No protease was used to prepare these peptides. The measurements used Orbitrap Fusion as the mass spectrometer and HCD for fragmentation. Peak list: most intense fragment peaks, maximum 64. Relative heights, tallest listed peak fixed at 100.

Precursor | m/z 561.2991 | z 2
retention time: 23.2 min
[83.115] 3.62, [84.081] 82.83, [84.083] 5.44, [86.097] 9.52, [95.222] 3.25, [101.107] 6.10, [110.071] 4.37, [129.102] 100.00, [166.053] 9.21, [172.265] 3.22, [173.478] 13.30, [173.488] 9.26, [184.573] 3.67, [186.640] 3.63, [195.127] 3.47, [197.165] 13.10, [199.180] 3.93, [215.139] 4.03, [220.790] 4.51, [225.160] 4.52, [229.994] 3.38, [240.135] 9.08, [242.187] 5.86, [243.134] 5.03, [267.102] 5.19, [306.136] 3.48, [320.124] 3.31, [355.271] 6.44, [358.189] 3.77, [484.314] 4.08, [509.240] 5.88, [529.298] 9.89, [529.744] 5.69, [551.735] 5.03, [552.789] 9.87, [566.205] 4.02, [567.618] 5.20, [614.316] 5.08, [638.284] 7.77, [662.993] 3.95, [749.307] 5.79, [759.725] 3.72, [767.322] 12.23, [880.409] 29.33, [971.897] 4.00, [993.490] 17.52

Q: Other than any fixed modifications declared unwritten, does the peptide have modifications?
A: Yes. What should be reported: oxidation on M9.

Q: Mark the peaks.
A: 84.081 -> Imm-K-NH3; 86.097 -> Imm-L/I; 101.107 -> a1; 166.053 -> y1; 225.160 -> b2-NH3; 242.187 -> b2; 267.102 -> y2; 355.271 -> b3; 484.314 -> b4; 509.240 -> y4; 529.298 -> parent-CH4SO++; 552.789 -> parent-NH3++; 638.284 -> y5; 749.307 -> y6-H2O; 767.322 -> y6; 880.409 -> y7; 993.490 -> y8

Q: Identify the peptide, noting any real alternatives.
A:
  KLLEEKNTM(+15.99) (prob. 99%)

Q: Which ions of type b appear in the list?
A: b2, b3 and b4.

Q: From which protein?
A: Protein Hook homolog 3 (HOOK3, Q86VS8), residues 338 to 346.

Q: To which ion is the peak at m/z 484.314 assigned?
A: The identity of the m/z 484.314 peak is b4: the first 4 residues (KLLE), charge 1+.

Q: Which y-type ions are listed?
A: y1, y2, y4, y5, y6, y7 and y8.